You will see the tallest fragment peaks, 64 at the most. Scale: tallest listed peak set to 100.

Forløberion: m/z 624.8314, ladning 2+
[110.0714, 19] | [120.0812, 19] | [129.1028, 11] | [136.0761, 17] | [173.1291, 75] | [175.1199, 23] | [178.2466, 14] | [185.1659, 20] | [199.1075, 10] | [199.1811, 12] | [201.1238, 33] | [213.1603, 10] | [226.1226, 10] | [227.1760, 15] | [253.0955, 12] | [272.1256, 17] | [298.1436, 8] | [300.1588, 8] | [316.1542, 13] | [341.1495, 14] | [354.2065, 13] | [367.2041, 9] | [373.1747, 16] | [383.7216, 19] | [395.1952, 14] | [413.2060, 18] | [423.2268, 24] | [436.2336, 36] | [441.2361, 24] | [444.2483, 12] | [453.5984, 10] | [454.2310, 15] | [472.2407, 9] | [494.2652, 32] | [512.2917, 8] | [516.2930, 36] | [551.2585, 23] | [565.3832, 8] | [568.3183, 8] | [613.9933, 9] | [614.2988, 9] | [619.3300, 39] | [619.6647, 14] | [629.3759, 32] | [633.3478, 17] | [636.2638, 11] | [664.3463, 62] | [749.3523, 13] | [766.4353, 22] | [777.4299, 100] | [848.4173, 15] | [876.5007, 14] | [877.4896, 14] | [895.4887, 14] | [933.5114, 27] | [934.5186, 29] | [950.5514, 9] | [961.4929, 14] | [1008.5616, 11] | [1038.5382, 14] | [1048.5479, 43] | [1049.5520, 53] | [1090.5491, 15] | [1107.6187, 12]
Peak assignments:
mz,ion
120.0812,immonium F
173.1291,a(2)
175.1199,y(1)
201.1238,b(2)
272.1256,int. DGV
298.1436,b(3)-18
316.1542,b(3)
373.1747,b(4)
436.2336,y(3)
444.2483,a(5)
454.2310,b(5)-18
472.2407,b(5)
551.2585,y(4)
664.3463,y(5)
777.4299,y(6)
876.5007,y(7)
933.5114,y(8)
934.5186,y(8) iso1
1048.5479,y(9)
1049.5520,y(9) iso1
Shortlist:
  SLDGVILDFNR: 99%
PTMs: none
Chemical formula: C55H89N15O18
Monoisotopic mass: 1247.6510 Da
Mass error: -2.2 ppm
Share of listed intensity explained: 48%
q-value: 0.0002
Precursor neutral mass: 1247.648 Da
Stretches of unproven order: S1-L2, F9-N10

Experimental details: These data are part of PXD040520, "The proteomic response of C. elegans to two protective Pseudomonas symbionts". Sample from Caenorhabditis elegans. The study asks how two protective Pseudomonas isolates from the natural C. elegans microbiota change the host proteome. Wild-type worms were raised on peptone-free medium plates with lawns of P. lurida MYb11, P. fluorescens MYb115 or the control E. coli OP50, and were harvested as young adults, with four biological replicates per diet. Recorded for this sample: material: whole body; genotype: wild type; treatment: Pseudomonas lurida MYb11; time: 12 h post L4 (young adult); medium: peptone-free medium plates. The peptides result from digestion with trypsin. Recorded with HCD fragmentation (instrument: Orbitrap Fusion Lumos).